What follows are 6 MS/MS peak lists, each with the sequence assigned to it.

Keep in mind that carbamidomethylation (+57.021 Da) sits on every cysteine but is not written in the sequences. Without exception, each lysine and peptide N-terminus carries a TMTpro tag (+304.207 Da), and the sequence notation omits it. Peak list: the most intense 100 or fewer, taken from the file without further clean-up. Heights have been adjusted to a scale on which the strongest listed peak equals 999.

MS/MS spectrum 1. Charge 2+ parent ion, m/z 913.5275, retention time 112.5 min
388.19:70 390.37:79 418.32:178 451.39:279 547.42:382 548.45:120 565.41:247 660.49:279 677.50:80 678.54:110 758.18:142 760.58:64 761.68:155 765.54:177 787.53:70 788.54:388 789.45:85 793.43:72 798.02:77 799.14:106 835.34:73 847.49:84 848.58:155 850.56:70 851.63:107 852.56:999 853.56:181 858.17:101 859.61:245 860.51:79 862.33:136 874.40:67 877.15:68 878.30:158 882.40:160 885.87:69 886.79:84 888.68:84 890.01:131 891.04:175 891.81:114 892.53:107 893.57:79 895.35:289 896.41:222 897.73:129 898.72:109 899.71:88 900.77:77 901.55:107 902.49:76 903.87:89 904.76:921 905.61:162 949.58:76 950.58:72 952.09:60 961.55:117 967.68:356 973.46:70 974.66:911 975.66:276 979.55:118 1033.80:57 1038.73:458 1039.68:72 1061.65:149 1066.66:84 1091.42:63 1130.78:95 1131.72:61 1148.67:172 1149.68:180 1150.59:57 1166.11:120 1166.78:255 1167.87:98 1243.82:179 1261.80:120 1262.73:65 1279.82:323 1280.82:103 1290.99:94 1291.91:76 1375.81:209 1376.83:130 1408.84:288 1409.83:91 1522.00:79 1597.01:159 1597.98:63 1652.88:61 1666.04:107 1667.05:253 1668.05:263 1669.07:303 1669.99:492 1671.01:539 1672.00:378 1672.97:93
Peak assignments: y1 451.39 | y2 565.41 | y3 678.54 | y4 765.54 | y5 852.56 | y6 967.68 | y7 1038.73 | y8 1166.78 | y9 1279.82 | y10 1408.84 | b1 418.32 | b2 547.42 | b3 660.49 | b4 788.54 | b5 859.61 | b6 974.66 | b7 1061.65 | b8 1148.67 | b9 1261.80 | b10 1375.81 | y6-H2O 949.58 | y8-NH3 1149.68 | b9-H2O 1243.82 | a1 390.37 | a4 760.58 | p-H2O^2 904.76 | b4+i 789.45 | y5+i 853.56 | b5+i 860.51 | b6+i 975.66 | y7+i 1039.68 | y8-NH3+i 1150.59 | y8+i 1167.87 | y9+i 1280.82 | b10+i 1376.83 | y10+i 1409.83
What it could be:
#1 LELQADSSLNK (99%)

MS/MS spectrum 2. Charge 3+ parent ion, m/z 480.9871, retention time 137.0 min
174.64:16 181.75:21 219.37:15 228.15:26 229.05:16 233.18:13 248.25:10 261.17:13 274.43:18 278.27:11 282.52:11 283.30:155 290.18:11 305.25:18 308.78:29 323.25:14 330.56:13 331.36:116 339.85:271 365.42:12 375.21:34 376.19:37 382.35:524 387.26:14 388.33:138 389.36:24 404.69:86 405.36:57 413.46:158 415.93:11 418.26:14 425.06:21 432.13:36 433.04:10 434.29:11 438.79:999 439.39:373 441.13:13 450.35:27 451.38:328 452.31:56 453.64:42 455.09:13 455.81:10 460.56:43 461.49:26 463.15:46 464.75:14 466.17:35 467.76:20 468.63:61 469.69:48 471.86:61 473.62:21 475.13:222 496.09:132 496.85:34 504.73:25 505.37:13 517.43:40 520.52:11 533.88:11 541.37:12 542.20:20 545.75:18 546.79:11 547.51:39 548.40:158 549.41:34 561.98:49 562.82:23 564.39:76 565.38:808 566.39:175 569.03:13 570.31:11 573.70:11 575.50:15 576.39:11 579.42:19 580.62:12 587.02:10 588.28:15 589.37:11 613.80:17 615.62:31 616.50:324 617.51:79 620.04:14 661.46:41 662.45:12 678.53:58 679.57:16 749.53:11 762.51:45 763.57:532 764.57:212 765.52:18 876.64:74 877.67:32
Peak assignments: y1 451.38 | y2 565.38 | y2^2 283.30 | y3 678.53 | y3^2 339.85 | y4^2 413.46 | b2 517.43 | b3 616.50 | b4 763.57 | b4^2 382.35 | b5 876.64 | b5^2 438.79 | b6^2 496.09 | y2-NH3 548.40 | y3-NH3 661.46 | p-H2O^3 475.13 | y1+i 452.31 | y2-NH3+i 549.41 | y2+i 566.39 | b3+i 617.51 | y3-NH3+i 662.45 | y3+i 679.57 | b4+i 764.57 | b5+i 877.67
What it could be:
#1 VIVFLNK (98%)

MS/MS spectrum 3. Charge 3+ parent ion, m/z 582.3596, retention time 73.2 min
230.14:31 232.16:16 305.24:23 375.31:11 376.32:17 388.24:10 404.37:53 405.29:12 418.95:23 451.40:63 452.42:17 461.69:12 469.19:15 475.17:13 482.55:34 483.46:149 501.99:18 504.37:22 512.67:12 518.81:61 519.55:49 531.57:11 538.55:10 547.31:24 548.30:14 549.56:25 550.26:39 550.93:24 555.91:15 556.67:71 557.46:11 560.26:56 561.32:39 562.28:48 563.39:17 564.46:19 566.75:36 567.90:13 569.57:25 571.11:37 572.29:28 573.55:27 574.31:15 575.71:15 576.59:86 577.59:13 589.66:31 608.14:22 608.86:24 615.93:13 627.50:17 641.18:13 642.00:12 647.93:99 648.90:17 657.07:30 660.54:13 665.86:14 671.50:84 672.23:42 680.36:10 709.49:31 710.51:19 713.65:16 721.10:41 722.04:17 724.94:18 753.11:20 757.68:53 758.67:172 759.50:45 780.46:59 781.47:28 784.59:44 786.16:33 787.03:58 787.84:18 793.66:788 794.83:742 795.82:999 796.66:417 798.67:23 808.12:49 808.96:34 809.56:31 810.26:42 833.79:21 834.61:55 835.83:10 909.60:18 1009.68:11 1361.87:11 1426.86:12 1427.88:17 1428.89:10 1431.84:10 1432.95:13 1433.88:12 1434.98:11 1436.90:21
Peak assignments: y1 451.40 | y3 709.49 | y4 780.46 | y6^2 671.50 | b1 404.37 | b2^2 418.95 | b3^2 483.46 | b4^2 518.81 | b6^2 647.93 | p-H2O^3 576.59 | b1+i 405.29 | y1+i 452.42 | y4+i 781.47
What it could be:
#1 VKEAEEK (90%)

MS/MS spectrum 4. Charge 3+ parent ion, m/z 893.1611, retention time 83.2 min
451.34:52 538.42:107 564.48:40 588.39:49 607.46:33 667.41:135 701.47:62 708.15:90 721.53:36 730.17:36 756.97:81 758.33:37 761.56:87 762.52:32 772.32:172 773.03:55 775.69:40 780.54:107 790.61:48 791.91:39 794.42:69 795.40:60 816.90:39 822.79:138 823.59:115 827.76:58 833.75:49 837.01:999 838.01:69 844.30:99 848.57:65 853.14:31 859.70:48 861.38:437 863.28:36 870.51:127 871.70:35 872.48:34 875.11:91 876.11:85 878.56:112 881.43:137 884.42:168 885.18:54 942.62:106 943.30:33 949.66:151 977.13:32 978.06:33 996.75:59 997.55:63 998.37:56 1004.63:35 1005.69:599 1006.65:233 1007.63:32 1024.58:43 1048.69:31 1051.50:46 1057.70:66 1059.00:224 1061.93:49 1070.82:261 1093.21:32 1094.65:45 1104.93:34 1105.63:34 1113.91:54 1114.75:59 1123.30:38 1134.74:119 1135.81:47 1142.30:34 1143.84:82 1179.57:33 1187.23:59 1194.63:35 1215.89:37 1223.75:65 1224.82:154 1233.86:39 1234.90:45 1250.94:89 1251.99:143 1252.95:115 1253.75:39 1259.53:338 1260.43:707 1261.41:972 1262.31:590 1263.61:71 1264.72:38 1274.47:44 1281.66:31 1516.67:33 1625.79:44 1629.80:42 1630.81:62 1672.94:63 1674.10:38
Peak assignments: y1 451.34 | y2 538.42 | y3 667.41 | y4 780.54 | y6 1005.69 | y7 1134.74 | y9^2 848.57 | y11^2 942.62 | y13^2 1057.70 | y14^2 1093.21 | y15^2 1143.84 | b3 564.48 | b5 794.42 | b6 881.43 | b8^2 708.15 | b9^2 772.32 | b10 1672.94 | b10^2 837.01 | b12^2 949.66 | b14^2 1070.82 | y6+i 1006.65 | y7+i 1135.81 | b10+i 1674.10
What it could be:
#1 STATESTKEEPQLESK (99%)

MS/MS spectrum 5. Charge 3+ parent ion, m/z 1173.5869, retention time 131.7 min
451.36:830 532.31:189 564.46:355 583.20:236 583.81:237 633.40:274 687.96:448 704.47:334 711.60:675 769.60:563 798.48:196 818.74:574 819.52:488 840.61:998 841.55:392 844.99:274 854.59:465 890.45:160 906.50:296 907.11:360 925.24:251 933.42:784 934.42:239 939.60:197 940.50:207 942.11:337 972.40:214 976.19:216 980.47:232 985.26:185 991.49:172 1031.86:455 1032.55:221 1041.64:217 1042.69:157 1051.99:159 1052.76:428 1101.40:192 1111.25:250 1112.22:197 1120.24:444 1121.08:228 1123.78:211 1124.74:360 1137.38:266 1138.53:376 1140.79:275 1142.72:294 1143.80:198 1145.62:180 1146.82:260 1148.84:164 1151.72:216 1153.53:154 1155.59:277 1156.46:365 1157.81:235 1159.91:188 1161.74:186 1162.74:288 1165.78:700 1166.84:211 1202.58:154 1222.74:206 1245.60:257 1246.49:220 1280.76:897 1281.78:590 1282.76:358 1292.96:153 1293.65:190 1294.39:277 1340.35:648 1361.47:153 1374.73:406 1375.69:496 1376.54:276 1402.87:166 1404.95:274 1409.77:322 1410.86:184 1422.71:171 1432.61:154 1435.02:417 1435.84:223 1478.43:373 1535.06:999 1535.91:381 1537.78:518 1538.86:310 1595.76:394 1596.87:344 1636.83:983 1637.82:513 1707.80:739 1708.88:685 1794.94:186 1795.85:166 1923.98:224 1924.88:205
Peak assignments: y1 451.36 | y2 564.46 | y3 711.60 | y4 840.61 | y5 939.60 | y7 1165.78 | y8 1280.76 | y9 1409.77 | y11 1595.76 | y11^2 798.48 | y13^2 906.50 | y14^2 942.11 | y20^2 1293.65 | b2 532.31 | b3 633.40 | b4 704.47 | b6 933.42 | b9 1245.60 | b10 1374.73 | b11 1537.78 | b12 1636.83 | b13 1707.80 | b13^2 854.59 | b14 1794.94 | b15 1923.98 | b18^2 1120.24 | b22^2 1340.35 | b23^2 1404.95 | b24^2 1478.43 | b25^2 1535.06 | b18-H2O^2 1111.25 | y4+i 841.55 | b6+i 934.42 | y7+i 1166.84 | b9+i 1246.49 | y8+i 1281.78 | y9+i 1410.86 | y11+i 1596.87 | b12+i 1637.82 | b13+i 1708.88 | b14+i 1795.85 | b15+i 1924.88
What it could be:
#1 NLTANDPSQEYVASEGEEDPEVEFLK (99%)

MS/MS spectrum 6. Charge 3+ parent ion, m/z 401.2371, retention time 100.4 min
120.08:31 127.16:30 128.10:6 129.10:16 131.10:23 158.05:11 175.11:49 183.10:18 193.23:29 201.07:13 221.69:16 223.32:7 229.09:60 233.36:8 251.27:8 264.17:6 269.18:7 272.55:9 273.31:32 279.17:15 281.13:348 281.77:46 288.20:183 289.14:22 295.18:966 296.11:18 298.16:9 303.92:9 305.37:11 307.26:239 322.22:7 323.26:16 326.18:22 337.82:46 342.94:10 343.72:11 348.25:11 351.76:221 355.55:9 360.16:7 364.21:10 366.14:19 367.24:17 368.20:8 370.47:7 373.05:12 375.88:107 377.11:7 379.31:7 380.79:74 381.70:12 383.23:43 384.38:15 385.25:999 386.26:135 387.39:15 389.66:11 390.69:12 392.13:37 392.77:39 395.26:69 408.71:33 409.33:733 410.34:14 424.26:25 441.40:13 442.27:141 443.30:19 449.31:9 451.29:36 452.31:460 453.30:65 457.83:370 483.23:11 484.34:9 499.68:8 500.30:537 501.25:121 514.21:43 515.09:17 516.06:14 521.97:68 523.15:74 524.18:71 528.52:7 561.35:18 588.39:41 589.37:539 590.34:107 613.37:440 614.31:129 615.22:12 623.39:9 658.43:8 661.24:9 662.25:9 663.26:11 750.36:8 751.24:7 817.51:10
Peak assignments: y1 175.11 | y2 288.20 | y3 385.25 | y3^2 193.23 | y4 500.30 | y5 613.37 | y5^2 307.26 | y6^2 375.88 | b1 452.31 | b2 589.37 | b2^2 295.18 | b3^2 351.76 | b4^2 409.33 | b5^2 457.83 | b6^2 514.21 | a1 424.26 | imm F 120.08 | y3+i 386.26 | b1+i 453.30 | y4+i 501.25 | b2+i 590.34 | y5+i 614.31
What it could be:
#1 FHIDPLR (99%)

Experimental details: The sample is from Homo sapiens. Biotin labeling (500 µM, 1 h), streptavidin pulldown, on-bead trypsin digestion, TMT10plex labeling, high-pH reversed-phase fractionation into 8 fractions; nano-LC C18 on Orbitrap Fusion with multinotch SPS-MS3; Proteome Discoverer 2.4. Experimental condition: strain: HEK293A; material: cells; extract: streptavidin pulldown of biotinylated proteins; multiplexed conditions: Galphaq(Q209L)-TurboID, Galphaq(wild type)-TurboID, TurboID-CaaX control. Proteolytic enzyme: trypsin. Fragmentation by CID; spectra measured on Orbitrap Fusion. Expect fragment mass errors of up to 0.5 m/z.